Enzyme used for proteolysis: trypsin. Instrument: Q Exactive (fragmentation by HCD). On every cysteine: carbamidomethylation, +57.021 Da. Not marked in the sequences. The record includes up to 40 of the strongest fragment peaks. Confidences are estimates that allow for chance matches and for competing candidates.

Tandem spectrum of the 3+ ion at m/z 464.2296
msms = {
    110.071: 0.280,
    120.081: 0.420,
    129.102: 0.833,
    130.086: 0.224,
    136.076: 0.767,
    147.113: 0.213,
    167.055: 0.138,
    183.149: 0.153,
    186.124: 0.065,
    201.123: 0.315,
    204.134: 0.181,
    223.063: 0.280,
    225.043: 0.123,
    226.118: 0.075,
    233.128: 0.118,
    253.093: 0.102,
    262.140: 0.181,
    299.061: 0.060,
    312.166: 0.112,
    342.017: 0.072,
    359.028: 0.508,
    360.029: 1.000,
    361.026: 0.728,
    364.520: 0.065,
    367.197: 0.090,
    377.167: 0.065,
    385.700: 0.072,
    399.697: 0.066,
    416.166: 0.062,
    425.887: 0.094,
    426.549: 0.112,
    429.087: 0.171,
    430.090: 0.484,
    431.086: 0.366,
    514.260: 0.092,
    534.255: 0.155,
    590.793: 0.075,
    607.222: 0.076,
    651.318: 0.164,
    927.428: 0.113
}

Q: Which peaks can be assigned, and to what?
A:
m/z 147.11: y1
m/z 204.13: y2
m/z 367.20: y3
m/z 425.89: y10+++
m/z 514.26: b4
m/z 651.32: b5
m/z 399.70: b6++
m/z 927.43: b7
m/z 129.10: y1-H2O
m/z 130.09: y1-NH3
m/z 186.12: y2-H2O
m/z 201.12: a2
m/z 110.07: immonium H
m/z 120.08: immonium F
m/z 136.08: immonium Y

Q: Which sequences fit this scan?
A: DLERHFEPYGK (99%)